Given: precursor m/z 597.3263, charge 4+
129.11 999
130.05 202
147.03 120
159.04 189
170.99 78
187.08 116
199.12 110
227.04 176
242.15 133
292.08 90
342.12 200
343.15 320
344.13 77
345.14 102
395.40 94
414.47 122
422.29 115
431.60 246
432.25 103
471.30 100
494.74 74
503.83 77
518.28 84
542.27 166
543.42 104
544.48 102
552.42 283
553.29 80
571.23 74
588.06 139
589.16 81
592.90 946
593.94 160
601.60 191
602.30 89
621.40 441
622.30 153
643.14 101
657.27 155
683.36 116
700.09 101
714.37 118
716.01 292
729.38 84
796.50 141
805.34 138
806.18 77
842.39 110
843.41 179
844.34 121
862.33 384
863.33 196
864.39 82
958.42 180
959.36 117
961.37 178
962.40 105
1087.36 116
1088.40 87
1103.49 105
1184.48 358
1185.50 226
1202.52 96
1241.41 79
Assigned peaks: nothing assigned
Possible identities: none found

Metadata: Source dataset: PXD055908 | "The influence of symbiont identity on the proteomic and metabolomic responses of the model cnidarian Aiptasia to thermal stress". Organism: Exaiptasia diaphana. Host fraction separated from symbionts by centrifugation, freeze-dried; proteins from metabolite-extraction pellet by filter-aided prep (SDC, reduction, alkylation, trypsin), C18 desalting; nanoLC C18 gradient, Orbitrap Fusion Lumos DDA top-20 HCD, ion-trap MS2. Sample conditions: material: host tissue fraction (symbionts removed). The proteins had been digested by trypsin. These are HCD spectra acquired on Orbitrap Fusion Lumos. Fragments were measured at unit resolution, so match them within 0.5 m/z.